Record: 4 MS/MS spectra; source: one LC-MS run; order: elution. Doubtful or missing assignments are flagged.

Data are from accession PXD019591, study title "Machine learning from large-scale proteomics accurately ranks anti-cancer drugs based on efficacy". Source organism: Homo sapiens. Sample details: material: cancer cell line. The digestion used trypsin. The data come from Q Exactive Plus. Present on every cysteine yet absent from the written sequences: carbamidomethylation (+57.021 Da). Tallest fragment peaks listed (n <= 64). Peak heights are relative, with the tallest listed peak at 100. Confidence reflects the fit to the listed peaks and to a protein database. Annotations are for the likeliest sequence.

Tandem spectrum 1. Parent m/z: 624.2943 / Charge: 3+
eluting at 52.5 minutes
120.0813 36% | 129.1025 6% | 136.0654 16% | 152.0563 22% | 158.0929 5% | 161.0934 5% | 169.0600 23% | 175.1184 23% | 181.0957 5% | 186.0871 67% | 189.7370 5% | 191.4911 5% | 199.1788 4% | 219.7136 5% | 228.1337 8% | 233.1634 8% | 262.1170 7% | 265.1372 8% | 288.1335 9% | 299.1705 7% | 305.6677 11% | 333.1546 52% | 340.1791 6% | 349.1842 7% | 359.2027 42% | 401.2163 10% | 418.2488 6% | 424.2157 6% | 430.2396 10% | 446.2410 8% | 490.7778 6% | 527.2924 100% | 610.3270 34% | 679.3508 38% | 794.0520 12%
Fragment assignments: none
Possible identities: none found

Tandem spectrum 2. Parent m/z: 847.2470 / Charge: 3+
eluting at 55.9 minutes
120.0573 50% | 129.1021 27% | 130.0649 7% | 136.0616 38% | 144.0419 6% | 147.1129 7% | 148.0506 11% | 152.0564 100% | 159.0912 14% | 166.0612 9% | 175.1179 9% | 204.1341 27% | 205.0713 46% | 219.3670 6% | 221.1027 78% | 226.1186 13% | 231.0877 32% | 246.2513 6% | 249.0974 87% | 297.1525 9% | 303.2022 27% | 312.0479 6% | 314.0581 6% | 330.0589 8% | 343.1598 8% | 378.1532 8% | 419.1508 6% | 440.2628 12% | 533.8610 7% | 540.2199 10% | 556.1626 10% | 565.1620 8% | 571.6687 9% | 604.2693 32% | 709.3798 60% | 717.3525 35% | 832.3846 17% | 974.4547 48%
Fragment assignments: none
Possible identities: no peptide assigned

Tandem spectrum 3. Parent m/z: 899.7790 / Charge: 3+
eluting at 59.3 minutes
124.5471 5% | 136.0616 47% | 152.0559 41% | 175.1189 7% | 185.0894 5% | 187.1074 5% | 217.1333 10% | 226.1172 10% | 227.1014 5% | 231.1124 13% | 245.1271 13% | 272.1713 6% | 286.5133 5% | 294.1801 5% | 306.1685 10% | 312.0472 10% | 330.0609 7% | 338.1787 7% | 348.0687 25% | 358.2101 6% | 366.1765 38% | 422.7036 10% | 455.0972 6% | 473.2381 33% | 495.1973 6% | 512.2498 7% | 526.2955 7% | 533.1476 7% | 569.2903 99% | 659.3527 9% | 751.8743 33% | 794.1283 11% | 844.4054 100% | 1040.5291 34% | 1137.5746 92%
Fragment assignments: none
Possible identities: unknown

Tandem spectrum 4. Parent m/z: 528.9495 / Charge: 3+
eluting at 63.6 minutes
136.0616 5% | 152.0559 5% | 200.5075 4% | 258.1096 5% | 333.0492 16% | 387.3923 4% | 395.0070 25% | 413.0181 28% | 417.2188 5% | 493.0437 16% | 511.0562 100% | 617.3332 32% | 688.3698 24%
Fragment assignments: 417.22 is y3+ +QNR | 617.33 is y5+ +SL | 688.37 is y6+ +A | 258.11 is internal-AAD
Possible identities: {"DGLQLAADIASLQNR": "low, 60%"}